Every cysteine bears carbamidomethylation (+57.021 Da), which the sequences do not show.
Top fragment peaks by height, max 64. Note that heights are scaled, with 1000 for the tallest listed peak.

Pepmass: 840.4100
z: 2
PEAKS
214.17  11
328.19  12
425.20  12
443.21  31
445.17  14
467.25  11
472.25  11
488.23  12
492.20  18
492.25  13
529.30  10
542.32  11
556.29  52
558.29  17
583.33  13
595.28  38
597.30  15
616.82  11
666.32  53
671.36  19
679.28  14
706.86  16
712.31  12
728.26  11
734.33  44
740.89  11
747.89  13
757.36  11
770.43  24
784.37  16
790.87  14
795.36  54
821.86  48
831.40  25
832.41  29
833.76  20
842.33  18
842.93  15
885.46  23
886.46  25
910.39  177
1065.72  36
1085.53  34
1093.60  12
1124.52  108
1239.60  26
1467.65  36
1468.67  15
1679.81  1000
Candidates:
1) IVDDLK[hydroxyisobutyryl]DEAEQYR [0.90]
Error: +0.3 ppm; Organism: Mus musculus; Precursor neutral mass: 1678.805 Da; Residues the ladder does not order: I1-V2, E10-R13
Matched peaks: b3 at 328.19, b4-H2O at 425.20, b4 at 443.21, b5 at 556.29, y4 at 595.28, y5 at 666.32, y11^2 at 734.33, b6 at 770.43, y6 at 795.36, prec-H2O^2 at 831.40, b7 at 885.46, b7 iso1 at 886.46, y7 at 910.39, b9 at 1085.53, y8 at 1124.52, y11 at 1467.65, prec at 1679.81

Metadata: Species sampled: Mus musculus. Sample conditions: material: kidney. The peptides result from digestion with trypsin. Mass spectrometer used: timsTOF Pro. Note that fragments of known charge are reported as if singly charged.